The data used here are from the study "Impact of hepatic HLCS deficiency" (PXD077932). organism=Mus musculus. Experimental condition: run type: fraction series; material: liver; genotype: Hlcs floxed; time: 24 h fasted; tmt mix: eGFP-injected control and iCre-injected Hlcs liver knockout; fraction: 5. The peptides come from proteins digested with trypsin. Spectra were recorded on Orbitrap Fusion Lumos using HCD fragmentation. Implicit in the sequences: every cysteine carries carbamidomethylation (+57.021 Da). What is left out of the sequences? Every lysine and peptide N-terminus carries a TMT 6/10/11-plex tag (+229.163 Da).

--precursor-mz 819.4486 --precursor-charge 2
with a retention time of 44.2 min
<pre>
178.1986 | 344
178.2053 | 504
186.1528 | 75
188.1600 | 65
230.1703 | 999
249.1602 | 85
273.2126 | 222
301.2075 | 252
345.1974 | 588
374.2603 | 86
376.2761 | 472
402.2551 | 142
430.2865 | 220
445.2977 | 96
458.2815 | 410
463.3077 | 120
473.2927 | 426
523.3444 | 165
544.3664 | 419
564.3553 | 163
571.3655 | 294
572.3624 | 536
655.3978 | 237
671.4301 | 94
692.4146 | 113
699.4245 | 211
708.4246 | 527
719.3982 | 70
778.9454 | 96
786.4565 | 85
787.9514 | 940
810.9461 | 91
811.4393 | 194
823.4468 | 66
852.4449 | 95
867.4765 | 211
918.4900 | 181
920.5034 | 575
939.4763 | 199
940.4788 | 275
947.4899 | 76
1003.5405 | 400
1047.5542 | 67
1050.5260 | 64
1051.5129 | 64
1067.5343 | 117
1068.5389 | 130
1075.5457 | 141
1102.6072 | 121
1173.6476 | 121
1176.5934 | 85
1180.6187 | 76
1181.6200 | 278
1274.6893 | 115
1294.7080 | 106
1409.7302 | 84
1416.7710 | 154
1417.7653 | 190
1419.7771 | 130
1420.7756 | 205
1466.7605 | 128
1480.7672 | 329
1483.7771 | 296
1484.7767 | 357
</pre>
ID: DILQSCQTSK (high)
Molecular formula: C63[13C]8H122N16[15N]2O23S
Calculated mass: 1636.8860 Da
Species: Mus musculus
Order taken from the database: none
Peak assignments:
<pre>
178.1986 | 344 <?>
178.2053 | 504 <?>
186.1528 | 75 <?>
188.1600 | 65 <?>
230.1703 | 999 <tag ion>
249.1602 | 85 <?>
273.2126 | 222 <?>
301.2075 | 252 <?>
345.1974 | 588 <b1>
374.2603 | 86 <?>
376.2761 | 472 <y1>
402.2551 | 142 <?>
430.2865 | 220 <a2>
445.2977 | 96 <y2-H2O>
458.2815 | 410 <b2>
463.3077 | 120 <y2>
473.2927 | 426 <?>
523.3444 | 165 <?>
544.3664 | 419 <?>
564.3553 | 163 <y3>
571.3655 | 294 <b3>
572.3624 | 536 <?>
655.3978 | 237 <?>
671.4301 | 94 <a4>
692.4146 | 113 <y4>
699.4245 | 211 <b4>
708.4246 | 527 <?>
719.3982 | 70 <?>
778.9454 | 96 <?>
786.4565 | 85 <b5>
787.9514 | 940 <?>
810.9461 | 91 <?>
811.4393 | 194 <?>
823.4468 | 66 <?>
852.4449 | 95 <y5>
867.4765 | 211 <?>
918.4900 | 181 <?>
920.5034 | 575 <?>
939.4763 | 199 <y6>
940.4788 | 275 <?>
947.4899 | 76 <?>
1003.5405 | 400 <?>
1047.5542 | 67 <?>
1050.5260 | 64 <?>
1051.5129 | 64 <?>
1067.5343 | 117 <y7>
1068.5389 | 130 <y7 isotope>
1075.5457 | 141 <?>
1102.6072 | 121 <?>
1173.6476 | 121 <?>
1176.5934 | 85 <?>
1180.6187 | 76 <y8>
1181.6200 | 278 <?>
1274.6893 | 115 <?>
1294.7080 | 106 <?>
1409.7302 | 84 <?>
1416.7710 | 154 <?>
1417.7653 | 190 <?>
1419.7771 | 130 <?>
1420.7756 | 205 <?>
1466.7605 | 128 <?>
1480.7672 | 329 <?>
1483.7771 | 296 <?>
1484.7767 | 357 <?>
</pre>
Probable co-eluting peptide: ATAVM[+15.9949]PDGQFK (2+, m/z 819.95): 402.2551 = b2, 473.2927 = b3, 523.3444 = y2, 572.3624 = b4, 708.4246 = y4, 719.3982 = b5, 823.4468 = y5, 920.5034 = y6